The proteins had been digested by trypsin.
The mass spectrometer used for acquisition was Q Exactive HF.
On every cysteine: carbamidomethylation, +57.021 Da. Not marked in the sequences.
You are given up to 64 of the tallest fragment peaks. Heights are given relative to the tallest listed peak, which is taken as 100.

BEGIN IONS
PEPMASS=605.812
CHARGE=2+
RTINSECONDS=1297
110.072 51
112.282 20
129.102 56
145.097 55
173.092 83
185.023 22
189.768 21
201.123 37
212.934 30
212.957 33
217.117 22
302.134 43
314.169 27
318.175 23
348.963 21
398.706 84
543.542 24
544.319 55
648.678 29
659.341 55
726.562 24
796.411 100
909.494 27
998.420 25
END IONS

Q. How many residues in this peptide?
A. Residues: 11.

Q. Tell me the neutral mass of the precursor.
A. 1209.609 Da = 2 × (m/z − 1.00728).

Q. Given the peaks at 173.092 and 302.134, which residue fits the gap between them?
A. The residue mass of glutamate (E) is 129.043, which matches the gap of 129.042.

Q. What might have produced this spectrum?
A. TAEIHDNAIAR
Confidence in the match: 99%

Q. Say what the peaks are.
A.
110.07 → immonium H
145.10 → a2
173.09 → b2
302.13 → b3
314.17 → int AEI
398.71 → y7²⁺
544.32 → y5
659.34 → y6
796.41 → y7
909.49 → y8

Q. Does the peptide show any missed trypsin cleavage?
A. Count: 0.

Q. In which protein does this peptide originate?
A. Alkyl hydroperoxide reductase C (L292_3183, S7WRK9, Acinetobacter junii), residues 133 to 143.

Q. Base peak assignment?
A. m/z 796.411 is y7: the last 7 residues (HDNAIAR), charge 1+.

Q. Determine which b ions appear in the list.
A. b2 and b3.